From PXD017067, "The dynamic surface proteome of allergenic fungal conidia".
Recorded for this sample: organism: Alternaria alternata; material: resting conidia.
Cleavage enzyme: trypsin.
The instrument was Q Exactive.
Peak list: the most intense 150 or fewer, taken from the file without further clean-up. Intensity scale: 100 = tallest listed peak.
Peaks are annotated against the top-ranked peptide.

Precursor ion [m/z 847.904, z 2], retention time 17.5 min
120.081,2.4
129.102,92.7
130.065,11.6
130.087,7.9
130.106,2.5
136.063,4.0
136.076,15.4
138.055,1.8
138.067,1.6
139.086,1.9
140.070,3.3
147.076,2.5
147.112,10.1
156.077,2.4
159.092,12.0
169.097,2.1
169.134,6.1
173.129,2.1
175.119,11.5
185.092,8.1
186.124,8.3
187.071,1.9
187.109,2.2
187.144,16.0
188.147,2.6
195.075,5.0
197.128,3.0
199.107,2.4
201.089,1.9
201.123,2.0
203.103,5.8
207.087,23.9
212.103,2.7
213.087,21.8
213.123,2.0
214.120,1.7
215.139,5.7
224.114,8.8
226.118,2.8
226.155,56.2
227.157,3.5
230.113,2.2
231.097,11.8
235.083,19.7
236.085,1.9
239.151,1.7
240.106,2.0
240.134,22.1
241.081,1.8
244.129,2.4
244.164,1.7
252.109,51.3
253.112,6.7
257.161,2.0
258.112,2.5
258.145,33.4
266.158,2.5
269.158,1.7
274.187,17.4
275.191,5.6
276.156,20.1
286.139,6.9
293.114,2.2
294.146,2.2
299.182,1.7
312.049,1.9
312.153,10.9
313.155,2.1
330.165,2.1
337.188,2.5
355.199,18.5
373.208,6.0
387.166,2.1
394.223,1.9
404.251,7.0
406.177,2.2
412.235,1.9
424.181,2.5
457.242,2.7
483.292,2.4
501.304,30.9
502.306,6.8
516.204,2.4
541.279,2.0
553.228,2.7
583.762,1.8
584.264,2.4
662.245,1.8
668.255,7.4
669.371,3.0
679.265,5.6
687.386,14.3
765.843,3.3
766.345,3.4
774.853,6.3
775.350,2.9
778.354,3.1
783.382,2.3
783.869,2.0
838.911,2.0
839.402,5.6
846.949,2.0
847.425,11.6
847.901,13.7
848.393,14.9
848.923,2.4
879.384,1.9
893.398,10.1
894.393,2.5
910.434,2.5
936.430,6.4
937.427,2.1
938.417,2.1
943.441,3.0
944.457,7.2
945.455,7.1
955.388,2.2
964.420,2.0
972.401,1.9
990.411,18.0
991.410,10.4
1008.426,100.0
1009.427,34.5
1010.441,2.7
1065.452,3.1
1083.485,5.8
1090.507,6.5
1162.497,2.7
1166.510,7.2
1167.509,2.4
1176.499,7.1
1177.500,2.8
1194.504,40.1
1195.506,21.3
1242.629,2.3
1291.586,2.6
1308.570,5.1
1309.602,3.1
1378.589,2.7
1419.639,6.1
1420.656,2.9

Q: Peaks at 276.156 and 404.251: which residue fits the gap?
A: The gap is 128.095, which matches lysine (K), residue mass 128.095.

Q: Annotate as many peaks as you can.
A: 147.11 y1+ +K | 276.16 y2+ +E | 404.25 y3+ +K | 501.30 y4+ +P | 687.39 y5+ +W | 783.38 y12++ | 231.10 b2+ +ET | 330.17 b3+ +V | 893.40 b7+ | 1008.43 b8+ +D | 1194.50 b9+ +W | 1419.64 b11+ +PK | 774.85 b12++ +E | 129.10 y1-H2O+ | 130.09 y1-NH3+ | 258.15 y2-H2O+ | 483.29 y4-H2O+ | 669.37 y5-H2O+ | 213.09 b2-H2O+ | 312.15 b3-H2O+ | 990.41 b8-H2O+ | 1176.50 b9-H2O+ | 765.84 b12-H2O++ | 203.10 a2+ | 1166.51 a9+ | 838.91 precursor-H2O++ | 839.40 precursor-NH3++ | 847.90 precursor++ | 173.13 internal TV-CO | 201.12 internal TV | 226.16 internal PK | 293.11 internal YE | 337.19 internal PKE-H2O | 355.20 internal PKE | 412.24 internal WPK | 516.20 internal ERDD | 541.28 internal WPKE | 136.08 Imm-Y | 159.09 Imm-W | 130.11 y1-H2O+ iso1 | 227.16 internal PK iso1 | 313.16 b3-H2O+ iso1 | 502.31 y4+ iso1 | 766.35 b12-H2O++ iso1 | 775.35 b12++ iso1 | 991.41 b8-H2O+ iso1 | 1009.43 b8+ iso1 | 1167.51 a9+ iso1 | 1177.50 b9-H2O+ iso1 | 1195.51 b9+ iso1

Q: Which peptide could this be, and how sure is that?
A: ETVYERDDWPKEK
Posterior probability: 99%
Competing matches: none